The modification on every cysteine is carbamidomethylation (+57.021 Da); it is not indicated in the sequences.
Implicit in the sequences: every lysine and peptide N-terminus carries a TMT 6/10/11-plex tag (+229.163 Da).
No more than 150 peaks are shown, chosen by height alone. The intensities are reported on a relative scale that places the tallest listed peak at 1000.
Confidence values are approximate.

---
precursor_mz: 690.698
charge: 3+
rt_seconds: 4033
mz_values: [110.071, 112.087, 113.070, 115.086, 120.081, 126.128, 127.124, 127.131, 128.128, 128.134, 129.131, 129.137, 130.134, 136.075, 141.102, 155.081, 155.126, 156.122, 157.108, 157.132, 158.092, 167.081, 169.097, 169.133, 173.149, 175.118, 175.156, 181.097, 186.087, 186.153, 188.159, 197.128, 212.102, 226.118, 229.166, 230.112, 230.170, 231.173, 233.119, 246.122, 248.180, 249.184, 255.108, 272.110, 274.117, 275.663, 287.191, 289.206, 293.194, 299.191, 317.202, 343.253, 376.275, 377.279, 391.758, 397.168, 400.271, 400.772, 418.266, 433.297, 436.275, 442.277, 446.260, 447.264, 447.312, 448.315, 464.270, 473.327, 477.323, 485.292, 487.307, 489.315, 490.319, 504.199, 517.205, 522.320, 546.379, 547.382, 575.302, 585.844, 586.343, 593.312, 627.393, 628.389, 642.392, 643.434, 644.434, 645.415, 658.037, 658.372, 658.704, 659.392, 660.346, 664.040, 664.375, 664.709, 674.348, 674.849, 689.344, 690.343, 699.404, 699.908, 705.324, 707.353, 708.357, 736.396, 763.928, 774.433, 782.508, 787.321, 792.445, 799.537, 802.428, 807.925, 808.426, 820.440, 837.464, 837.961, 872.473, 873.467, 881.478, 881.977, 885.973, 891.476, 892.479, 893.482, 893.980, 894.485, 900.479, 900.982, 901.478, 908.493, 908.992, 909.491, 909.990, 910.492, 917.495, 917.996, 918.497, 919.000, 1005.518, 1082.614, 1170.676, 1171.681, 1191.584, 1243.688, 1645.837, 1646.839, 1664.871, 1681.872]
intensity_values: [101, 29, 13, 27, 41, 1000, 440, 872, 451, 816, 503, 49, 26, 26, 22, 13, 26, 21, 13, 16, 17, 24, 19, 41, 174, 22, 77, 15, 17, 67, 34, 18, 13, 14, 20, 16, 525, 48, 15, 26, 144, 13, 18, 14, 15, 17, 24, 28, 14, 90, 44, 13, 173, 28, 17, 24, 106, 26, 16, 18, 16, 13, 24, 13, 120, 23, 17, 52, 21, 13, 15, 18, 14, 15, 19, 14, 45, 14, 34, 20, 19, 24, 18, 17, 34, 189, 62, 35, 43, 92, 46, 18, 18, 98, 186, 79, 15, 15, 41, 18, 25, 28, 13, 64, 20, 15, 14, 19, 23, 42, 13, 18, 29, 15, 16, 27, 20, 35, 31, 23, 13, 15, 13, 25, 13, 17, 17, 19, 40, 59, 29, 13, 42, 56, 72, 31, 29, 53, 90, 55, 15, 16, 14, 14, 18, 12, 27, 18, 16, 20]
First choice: S(ph)FENLANADRPVAK (99%)
Modifications: phosphorylation on S1
Theoretical neutral mass: 2069.0713 Da
Matched intensity: 66%
Neutral mass: 2069.072 Da
Residues the ladder does not order: A6-D9
Matched peaks: y1 (376.275); y2 (447.312); y3 (546.379); y4 (643.434); y5 (799.537); y5^2 (400.271); y9 (1170.676); y9^2 (585.844); y10^2 (642.392); y11^2 (699.404); y12^2 (763.928); y13^2 (837.464); b1 (397.168); b4 (787.321); y5-NH3 (782.508); y5-NH3^2 (391.758); y8-NH3 (1082.614); b2-H3PO4 (446.260); b3-H3PO4 (575.302); b5-H3PO4 (802.428); b10-H2O^2 (705.324); p-H3PO4^3 (658.037); imm(R-NH3) (112.087); imm(F) (120.081); whole tag (230.170); reporter ion (126.128); reporter ion (127.124); reporter ion (127.131); reporter ion (128.128); reporter ion (128.134); reporter ion (129.131); reporter ion (129.137); reporter ion (130.134); whole tag M+1 (231.173); y1 M+1 (377.279); y5^2 M+1 (400.772); b2-H3PO4 M+1 (447.264); y2 M+1 (448.315); y3 M+1 (547.382); y9^2 M+1 (586.343); y4 M+1 (644.434); p-H3PO4^3 M+1 (658.372); p-H3PO4^3 M+2 (658.704); y11^2 M+1 (699.908); y13^2 M+1 (837.961); y9 M+1 (1171.681)

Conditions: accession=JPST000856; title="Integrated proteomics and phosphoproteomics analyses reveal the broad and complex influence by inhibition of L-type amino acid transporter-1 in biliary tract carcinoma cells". The sample is from Homo sapiens. Recorded for this sample: strain: HuCCT1; material: biliary tract cancer cells; extract: IMAC phosphopeptide enrichment. The protease used was trypsin. Instrument: Q Exactive.